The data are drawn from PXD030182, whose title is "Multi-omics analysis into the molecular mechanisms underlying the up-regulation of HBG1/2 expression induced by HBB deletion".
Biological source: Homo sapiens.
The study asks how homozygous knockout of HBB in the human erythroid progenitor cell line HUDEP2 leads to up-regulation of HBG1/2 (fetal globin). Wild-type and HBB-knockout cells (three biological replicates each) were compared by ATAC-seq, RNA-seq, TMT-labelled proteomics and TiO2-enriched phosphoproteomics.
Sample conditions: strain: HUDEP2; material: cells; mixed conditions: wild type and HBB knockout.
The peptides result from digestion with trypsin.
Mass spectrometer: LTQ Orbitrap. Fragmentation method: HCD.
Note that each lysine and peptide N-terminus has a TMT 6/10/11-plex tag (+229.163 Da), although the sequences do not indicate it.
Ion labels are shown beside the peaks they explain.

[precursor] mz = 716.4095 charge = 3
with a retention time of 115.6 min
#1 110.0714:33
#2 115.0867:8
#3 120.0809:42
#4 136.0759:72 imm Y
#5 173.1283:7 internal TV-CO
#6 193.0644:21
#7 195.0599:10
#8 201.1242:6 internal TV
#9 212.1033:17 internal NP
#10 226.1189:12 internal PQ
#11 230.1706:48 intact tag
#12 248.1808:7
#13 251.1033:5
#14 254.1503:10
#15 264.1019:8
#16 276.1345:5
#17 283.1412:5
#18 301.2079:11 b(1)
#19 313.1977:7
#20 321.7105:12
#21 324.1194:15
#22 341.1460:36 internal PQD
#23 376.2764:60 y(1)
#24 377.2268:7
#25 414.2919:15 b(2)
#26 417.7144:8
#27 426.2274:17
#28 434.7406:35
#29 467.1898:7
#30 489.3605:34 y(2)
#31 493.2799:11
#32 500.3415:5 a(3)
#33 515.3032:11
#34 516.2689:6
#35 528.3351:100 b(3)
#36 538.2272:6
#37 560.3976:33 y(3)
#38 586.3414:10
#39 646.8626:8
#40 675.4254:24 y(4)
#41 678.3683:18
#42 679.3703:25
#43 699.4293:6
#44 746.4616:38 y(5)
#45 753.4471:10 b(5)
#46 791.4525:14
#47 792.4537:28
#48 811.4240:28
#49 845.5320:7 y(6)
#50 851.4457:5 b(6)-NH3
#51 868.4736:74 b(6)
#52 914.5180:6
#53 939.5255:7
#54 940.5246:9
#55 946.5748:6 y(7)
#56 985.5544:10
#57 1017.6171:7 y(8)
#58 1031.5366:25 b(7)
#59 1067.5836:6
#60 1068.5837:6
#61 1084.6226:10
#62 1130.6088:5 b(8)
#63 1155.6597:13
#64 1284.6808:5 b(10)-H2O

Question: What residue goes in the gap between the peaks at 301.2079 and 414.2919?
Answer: Here the gap is 113.0840, a match for leucine or isoleucine (L/I) with its residue mass of 113.0841.

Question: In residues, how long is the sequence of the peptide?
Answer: The peptide has 16 residues.

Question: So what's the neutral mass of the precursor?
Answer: Taking the proton mass 1.00728 off the m/z and then multiplying by 3 gives 2146.207 Da.

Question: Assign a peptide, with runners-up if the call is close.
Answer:
#1 ALNPQDYVATVADALK | 99%